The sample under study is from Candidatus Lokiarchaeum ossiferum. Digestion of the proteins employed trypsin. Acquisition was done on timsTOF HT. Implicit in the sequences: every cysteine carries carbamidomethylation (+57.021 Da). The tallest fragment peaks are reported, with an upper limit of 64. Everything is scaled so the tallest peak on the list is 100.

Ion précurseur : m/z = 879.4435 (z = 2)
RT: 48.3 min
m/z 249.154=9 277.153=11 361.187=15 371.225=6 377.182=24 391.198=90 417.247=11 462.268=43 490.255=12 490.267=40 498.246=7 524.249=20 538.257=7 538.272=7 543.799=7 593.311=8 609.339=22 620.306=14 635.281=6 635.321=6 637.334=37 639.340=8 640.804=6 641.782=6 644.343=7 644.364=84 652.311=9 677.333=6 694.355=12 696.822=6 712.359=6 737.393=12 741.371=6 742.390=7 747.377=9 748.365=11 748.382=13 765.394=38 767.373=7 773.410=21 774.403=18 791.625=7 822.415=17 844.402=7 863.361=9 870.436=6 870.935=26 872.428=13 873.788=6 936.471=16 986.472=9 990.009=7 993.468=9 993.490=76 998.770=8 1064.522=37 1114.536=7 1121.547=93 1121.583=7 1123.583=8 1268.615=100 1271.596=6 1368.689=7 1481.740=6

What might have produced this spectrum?
IYNVFGAGYEPTGEIK
Assignment confidence: 0.99

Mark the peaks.
b2 277.153
internal NVF 361.187
y3-18 371.225
internal YNV 377.182
b3 391.198
b4 490.267
y10-17^2+ 524.249
a5 609.339
b5-17 620.306
b5 637.334
y6 644.364
b6-17 677.333
b6 694.355
a7 737.393
y14^2+ 741.371
b7-18 747.377
b7-17 748.365
b7 765.394
y7 773.410
b8 822.415
precursor-18^2+ 870.436
precursor-17^2+ 870.935
y8 936.471
y9 993.490
y10 1064.522
y11 1121.547
y12 1268.615
y14 1481.740

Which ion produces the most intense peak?
That peak, m/z 1268.615, is y12: the last 12 residues (FGAGYEPTGEIK), charge 1+.